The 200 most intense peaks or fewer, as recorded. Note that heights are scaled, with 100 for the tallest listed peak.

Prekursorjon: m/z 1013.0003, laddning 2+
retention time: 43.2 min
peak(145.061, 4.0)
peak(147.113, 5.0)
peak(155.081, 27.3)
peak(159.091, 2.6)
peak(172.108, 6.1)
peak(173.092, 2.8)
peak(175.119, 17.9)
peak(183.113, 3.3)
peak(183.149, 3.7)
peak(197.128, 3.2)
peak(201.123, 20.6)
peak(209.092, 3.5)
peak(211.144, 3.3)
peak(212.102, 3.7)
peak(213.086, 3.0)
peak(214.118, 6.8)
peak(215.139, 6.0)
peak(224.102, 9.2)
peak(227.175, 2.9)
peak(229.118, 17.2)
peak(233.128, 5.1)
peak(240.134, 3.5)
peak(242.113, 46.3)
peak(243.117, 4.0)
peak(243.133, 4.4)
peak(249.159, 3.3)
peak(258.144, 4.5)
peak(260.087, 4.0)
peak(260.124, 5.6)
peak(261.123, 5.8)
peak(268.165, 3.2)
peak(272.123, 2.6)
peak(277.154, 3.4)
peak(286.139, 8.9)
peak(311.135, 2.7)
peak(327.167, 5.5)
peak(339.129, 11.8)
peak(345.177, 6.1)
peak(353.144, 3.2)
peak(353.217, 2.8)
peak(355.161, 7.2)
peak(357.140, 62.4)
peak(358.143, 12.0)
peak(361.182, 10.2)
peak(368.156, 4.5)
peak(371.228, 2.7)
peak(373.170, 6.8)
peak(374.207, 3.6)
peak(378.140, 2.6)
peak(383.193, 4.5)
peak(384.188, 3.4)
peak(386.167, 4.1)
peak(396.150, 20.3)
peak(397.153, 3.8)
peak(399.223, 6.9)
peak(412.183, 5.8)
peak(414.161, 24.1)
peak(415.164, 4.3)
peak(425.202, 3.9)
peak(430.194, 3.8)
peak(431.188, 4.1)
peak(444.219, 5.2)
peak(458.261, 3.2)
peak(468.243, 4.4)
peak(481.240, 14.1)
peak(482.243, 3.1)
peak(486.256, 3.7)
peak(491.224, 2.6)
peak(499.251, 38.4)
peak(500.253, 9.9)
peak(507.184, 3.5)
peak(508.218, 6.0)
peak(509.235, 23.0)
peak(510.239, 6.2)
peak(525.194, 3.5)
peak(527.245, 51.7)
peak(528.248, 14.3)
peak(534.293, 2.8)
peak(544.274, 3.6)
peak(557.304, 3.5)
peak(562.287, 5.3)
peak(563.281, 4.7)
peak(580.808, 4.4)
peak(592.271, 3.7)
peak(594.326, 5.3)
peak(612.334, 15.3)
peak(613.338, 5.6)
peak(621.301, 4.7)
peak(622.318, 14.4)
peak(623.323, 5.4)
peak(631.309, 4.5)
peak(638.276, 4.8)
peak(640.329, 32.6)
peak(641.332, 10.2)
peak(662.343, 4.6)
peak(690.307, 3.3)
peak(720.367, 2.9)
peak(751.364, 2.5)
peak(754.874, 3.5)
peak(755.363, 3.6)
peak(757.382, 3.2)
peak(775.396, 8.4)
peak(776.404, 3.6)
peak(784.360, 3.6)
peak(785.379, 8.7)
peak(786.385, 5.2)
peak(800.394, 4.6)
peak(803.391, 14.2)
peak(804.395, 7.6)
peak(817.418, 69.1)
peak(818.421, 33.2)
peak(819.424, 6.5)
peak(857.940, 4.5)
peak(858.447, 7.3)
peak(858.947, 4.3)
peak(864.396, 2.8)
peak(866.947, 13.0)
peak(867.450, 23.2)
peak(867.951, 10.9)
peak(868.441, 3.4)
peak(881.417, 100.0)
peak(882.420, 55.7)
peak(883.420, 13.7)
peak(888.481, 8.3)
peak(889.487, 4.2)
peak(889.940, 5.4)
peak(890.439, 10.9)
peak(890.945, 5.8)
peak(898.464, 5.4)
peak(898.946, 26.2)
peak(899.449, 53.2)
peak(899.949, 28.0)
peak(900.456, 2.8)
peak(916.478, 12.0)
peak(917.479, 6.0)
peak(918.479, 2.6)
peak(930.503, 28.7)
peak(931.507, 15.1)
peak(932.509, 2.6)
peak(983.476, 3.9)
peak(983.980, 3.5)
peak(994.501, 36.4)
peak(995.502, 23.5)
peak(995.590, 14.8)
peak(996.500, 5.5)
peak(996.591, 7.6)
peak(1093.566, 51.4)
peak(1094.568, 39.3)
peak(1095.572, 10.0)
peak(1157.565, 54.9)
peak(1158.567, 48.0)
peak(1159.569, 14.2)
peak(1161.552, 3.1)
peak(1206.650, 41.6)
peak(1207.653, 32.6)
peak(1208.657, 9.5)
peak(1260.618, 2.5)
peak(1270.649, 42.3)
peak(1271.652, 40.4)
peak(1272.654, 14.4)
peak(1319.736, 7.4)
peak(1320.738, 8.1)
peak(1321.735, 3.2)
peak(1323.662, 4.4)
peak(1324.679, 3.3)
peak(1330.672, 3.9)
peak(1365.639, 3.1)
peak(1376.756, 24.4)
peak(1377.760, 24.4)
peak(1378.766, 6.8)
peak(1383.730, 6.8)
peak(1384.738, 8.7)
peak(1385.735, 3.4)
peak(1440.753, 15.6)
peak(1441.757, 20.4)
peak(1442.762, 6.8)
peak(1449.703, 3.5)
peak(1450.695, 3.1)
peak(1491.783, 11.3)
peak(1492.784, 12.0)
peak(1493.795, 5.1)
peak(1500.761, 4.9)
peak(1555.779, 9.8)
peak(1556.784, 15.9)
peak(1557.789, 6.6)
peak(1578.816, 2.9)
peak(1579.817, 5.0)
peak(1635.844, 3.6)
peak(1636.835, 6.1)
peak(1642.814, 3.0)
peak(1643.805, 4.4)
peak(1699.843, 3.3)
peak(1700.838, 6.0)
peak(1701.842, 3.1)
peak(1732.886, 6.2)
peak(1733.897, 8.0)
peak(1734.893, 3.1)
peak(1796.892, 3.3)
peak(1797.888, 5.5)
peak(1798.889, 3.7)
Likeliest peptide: VEPGSN[+0.9840]GIIYLPYLM[+15.9949]GER
Posterior probability: 0.99
PTMs: deamidation on N6 and oxidation on M15
Molecular formula: C91H141N21O29S
Monoisotopic mass: 2023.9925 Da
Precursor mass error: -3.2 ppm
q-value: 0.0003
Protein match: Xylulose kinase (xylB1, L7VMM9)
Precursor neutral mass: 2023.986 Da
Order taken from the database: V1-E2, G16-E17
Labelled peaks:
- 881.417: y7
- 817.418: y7-CH4SO
- 357.140: internal-PGSN[+0.9840]
- 882.420: y7 M+1
- 1157.565: y9
- 899.449: y16++ M+1
- 527.245: internal-PGSN[+0.9840]GI
- 1093.566: y9-CH4SO
- 1158.567: y9 M+1
- 242.113: internal-PGS
- 1270.649: y10
- 1206.650: y10-CH4SO
- 1271.652: y10 M+1
- 1094.568: y9-CH4SO M+1
- 994.501: y8
- 818.421: y7-CH4SO M+1
- 1207.653: y10-CH4SO M+1
- 930.503: y8-CH4SO
- 899.949: y16++ M+2
- 898.946: y16++
- 1376.756: y12-CH4SO
- 1377.760: y12-CH4SO M+1
- 414.161: internal-PGSN[+0.9840]G
- 995.502: y8 M+1
- 867.450: y16-CH4SO++ M+1
- 201.123: a2
- 1441.757: y12 M+1
- 175.119: y1
- 229.118: b2
- 1556.784: y13 M+1
- 1440.753: y12
- 931.507: y8-CH4SO M+1
- 1272.654: y10 M+2
- 528.248: internal-PGSN[+0.9840]GI M+1
- 1159.569: y9 M+2
- 883.420: y7 M+2
- 866.947: y16-CH4SO++
- 358.143: internal-PGSN[+0.9840] M+1
- 1492.784: y13-CH4SO M+1
- 1491.783: y13-CH4SO
- 867.951: y16-CH4SO++ M+2
- 890.439: y16-NH3++
- 361.182: y3
- 1095.572: y9-CH4SO M+2
- 1555.779: y13
- 1208.657: y10-CH4SO M+2
- 224.102: internal-PGS-H2O
- 286.139: internal-N[+0.9840]GI
- 1384.738: y11 M+1
- 1320.738: y11-CH4SO M+1
- 1733.897: y16-CH4SO M+1
- 1319.736: y11-CH4SO
- 399.223: internal-N[+0.9840]GII
- 373.170: internal-SN[+0.9840]GI
- 1378.766: y12-CH4SO M+2
- 1442.762: y12 M+2
- 1383.730: y11
- 1557.789: y13 M+2
- 819.424: y7-CH4SO M+2
- 1732.886: y16-CH4SO
- 1636.835: y15-CH4SO M+1
- 1700.838: y15 M+1
- 508.218: y4
- 890.945: y16-NH3++ M+1
- 1797.888: y16 M+1
- 996.500: y8 M+2
- 889.940: y16-H2O++
- 444.219: y4-CH4SO
- 1493.795: y13-CH4SO M+2
- 1579.817: y14-CH4SO M+1
- 1500.761: b14-NH3
- 621.301: y5
- 383.193: b4
- 1643.805: y14 M+1
- 415.164: internal-PGSN[+0.9840]G M+1
- 260.087: internal-GSN[+0.9840]
- 243.117: internal-PGS M+1
- 1798.889: y16 M+2
- 374.207: internal-YLP
- 1635.844: y15-CH4SO
- 784.360: y6
- 557.304: y5-CH4SO
- 868.441: b9
- 1385.735: y11 M+2
- 1796.892: y16
- 1699.843: y15
- 1321.735: y11-CH4SO M+2
- 1701.842: y15 M+2
- 1734.893: y16-CH4SO M+2
- 1642.814: y14
- 1578.816: y14-CH4SO
- 720.367: y6-CH4SO
- 864.396: y7-NH3
- 900.456: y16++ M+3
- 932.509: y8-CH4SO M+2

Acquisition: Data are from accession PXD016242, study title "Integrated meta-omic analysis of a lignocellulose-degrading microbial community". Sample conditions: organism: SEM1b microbial consortium (Ruminiclostridium thermocellum, Coprothermobacter proteolyticus, Methanothermobacter thermautotrophicus and others); material: cells from culture; medium: spruce cellulose medium; time: 18 h. Digest: trypsin. Spectra were acquired by HCD fragmentation; the instrument was Q Exactive.